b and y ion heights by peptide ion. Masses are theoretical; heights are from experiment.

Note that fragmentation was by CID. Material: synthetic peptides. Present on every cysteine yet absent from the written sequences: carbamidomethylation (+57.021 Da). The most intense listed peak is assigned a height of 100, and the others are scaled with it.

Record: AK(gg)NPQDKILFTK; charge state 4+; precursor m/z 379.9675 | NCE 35
147.113	1	y1
157.595	3	b2^2+
198.118	2	y3^2+
214.616	2	b3^2+
248.160	2	y2
254.660	3	y4^2+
311.202	3	y5^2+
314.182	10	b2
327.172	3	b5^2+
337.186	2	b8^3+
363.882	100	y9^3+
384.685	1	b6^2+
395.229	16	y3
401.896	13	y10^3+
428.225	28	b3
432.763	17	y7^2+
448.733	5	b7^2+
482.609	3	y11^3+
496.792	6	y8^2+
505.275	12	b8^2+
508.313	8	y4
545.319	27	y9^2+
561.817	3	b9^2+
602.340	9	y10^2+
621.397	2	y5

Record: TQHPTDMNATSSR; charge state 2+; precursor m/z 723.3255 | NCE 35
349.183	8	y3
367.172	26	b3
450.231	2	y4
521.268	2	y5
540.243	11	y10^2+
608.772	81	y11^2+
635.311	3	y6
680.300	5	b6
766.351	11	y7
811.340	2	b7
881.378	4	y8
982.426	11	y9
996.420	1	b9
1079.479	100	y10
1216.537	10	y11

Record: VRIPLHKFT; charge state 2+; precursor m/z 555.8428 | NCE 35
256.177	4	b2
267.134	4	y2
358.732	8	b6^2+
369.261	3	b3
395.229	10	y3
422.779	84	b7^2+
496.314	100	b8^2+
506.309	2	y8^2+
532.288	7	y4
579.398	12	b5
716.457	28	b6
742.425	3	y6
844.552	7	b7
855.509	2	y7
991.620	3	b8

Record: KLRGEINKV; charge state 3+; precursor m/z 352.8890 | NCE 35
118.086	6	y1
398.287	16	b3
406.243	6	b7^2+
408.240	8	y7^2+
464.782	100	y8^2+
473.308	3	y4

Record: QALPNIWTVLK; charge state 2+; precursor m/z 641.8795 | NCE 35
313.187	16	b3
460.313	9	y4
485.790	100	y8^2+
542.332	12	y9^2+
646.392	12	y5
759.476	6	y6
873.519	3	y7
970.572	56	y8
1083.656	9	y9

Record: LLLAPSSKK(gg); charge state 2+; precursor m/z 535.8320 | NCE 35
227.175	19	b2
261.156	2	y1
330.687	18	y5^2+
340.259	24	b3
366.206	4	y6^2+
389.251	1	y2
411.297	33	b4
422.748	10	y7^2+
476.283	1	y3
479.290	12	y8^2+
508.349	3	b5
563.315	2	y4
660.367	100	y5
731.405	24	y6
810.508	2	b8
844.489	22	y7

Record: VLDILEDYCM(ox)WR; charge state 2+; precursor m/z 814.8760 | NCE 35
328.187	21	b3
361.198	12	y2
441.271	25	b4
508.234	22	y3
554.355	32	b5
594.744	6	y8^2+
651.286	8	y9^2+
668.264	47	y4
683.397	33	b6
708.800	17	y10^2+
765.342	4	y11^2+
798.424	25	b7
831.328	31	y5
946.355	66	y6
961.488	26	b8
1075.397	100	y7
1121.518	12	b9
1188.481	54	y8
1268.554	9	b10
1301.565	8	y9
1416.592	12	y10
1454.633	22	b11